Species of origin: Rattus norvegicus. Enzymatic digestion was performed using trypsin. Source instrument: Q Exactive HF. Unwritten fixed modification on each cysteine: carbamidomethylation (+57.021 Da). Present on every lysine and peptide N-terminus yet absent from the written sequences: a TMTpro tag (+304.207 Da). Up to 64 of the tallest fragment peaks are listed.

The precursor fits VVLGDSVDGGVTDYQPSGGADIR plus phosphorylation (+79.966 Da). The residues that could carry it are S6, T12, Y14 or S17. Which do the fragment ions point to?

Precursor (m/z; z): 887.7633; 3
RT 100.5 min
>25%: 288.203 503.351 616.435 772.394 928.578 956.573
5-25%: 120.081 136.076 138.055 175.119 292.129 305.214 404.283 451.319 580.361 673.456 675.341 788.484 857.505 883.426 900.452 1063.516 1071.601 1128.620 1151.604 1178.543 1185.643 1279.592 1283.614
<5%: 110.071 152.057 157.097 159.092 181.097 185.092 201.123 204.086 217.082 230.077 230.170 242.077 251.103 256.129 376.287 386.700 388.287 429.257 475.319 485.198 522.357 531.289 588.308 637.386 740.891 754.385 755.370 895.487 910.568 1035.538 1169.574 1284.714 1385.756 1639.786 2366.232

Judged by b(8) at 1169.574, y(12) at 1279.592 and b(10) at 1283.614, the fit is to S6 and not to T12. S6 fits y(10) at 1063.516, y(11) at 1178.543 and y(12) at 1279.592; the alternative, Y14, fails to. With the modification on S6 there is a fit to y(8) at 772.394, y(10) at 1063.516 and y(12) at 1279.592; with it on S17 there is not. Modification site S6, peptide VVLGDS(+79.97)VDGGVTDYQPSGGADIR.

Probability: 99%
Explained peaks: immonium Y at 136.076 | internal-GV at 157.097 | y(1) at 175.119 | internal-PS at 185.092 | internal-VT at 201.123 | internal-TD at 217.082 | internal-DGG at 230.077 | y(2) at 288.203 | internal-YQ at 292.129 | whole tag at 305.214 | a(1) at 376.287 | y(8)²⁺ at 386.700 | b(1) at 404.283 | internal-PSGGAD at 485.198 | b(2) at 503.351 | y(5) at 531.289 | y(6) at 588.308 | b(3) at 616.435 | b(4) at 673.456 | y(7) at 675.341 | y(8)-H2O at 754.385 | y(8)-NH3 at 755.370 | y(8) at 772.394 | b(5) at 788.484 | b(6)-H3PO4 at 857.505 | y(9)-NH3 at 883.426 | y(9) at 900.452 | b(7)-H3PO4 at 956.573 | y(10) at 1063.516 | b(8)-H3PO4 at 1071.601 | b(9)-H3PO4 at 1128.620 | b(8) at 1169.574 | y(11) at 1178.543 | b(10)-H3PO4 at 1185.643 | y(12) at 1279.592 | b(10) at 1283.614 | b(11)-H3PO4 at 1284.714 | b(12)-H3PO4 at 1385.756